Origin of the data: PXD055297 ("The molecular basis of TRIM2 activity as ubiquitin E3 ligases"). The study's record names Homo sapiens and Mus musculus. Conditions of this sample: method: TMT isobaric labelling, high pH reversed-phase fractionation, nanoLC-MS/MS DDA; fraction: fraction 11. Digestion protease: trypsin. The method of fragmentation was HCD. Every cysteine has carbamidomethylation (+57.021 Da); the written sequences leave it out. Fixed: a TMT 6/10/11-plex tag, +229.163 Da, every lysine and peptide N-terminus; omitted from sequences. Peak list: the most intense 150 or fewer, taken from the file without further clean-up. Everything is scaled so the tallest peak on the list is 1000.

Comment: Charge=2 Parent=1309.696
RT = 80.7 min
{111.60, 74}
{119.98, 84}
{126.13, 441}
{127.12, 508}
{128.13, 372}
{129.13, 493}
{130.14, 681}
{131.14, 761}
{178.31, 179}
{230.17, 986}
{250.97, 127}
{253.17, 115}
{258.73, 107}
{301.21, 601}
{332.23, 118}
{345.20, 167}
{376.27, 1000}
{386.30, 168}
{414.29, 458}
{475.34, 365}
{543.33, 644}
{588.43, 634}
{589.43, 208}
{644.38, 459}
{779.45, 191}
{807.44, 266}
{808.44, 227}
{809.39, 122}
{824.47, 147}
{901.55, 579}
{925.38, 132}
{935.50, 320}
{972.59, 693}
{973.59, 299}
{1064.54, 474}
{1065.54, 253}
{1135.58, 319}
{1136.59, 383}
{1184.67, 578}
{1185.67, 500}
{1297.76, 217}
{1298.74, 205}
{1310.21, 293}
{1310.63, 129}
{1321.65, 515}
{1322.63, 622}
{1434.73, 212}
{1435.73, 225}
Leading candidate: AIETYQEAADLPDAPTDLVK
Probability correct: 99%
Other candidates: nothing close
Modifications: only the fixed ones; Monoisotopic mass: 2617.3893 Da; Explained intensity: 85%; Cleavages seen: 15 of 19; Protein: Aspartyl/asparaginyl beta-hydroxylase (Asph, Q8BSY0); Position in protein: 384-403; Protein's organism: Mus musculus; Residues the ladder does not order: A9-D10, P12-D13, P15-D17
Assignments:
126.13  reporter ion
127.12  reporter ion
128.13  reporter ion
129.13  reporter ion
130.14  reporter ion
131.14  reporter ion
230.17  tag ion
301.21  b1
376.27  y1
386.30  a2
414.29  b2
475.34  y2
543.33  b3
588.43  y3
589.43  y3 iso1
644.38  b4
779.45  a5
807.44  b5
808.44  b5 iso1
901.55  y6
935.50  b6
972.59  y7
973.59  y7 iso1
1064.54  b7
1065.54  b7 iso1
1135.58  b8
1136.59  b8 iso1
1184.67  y9
1185.67  y9 iso1
1297.76  y10
1321.65  b10
1434.73  b11
1435.73  b11 iso1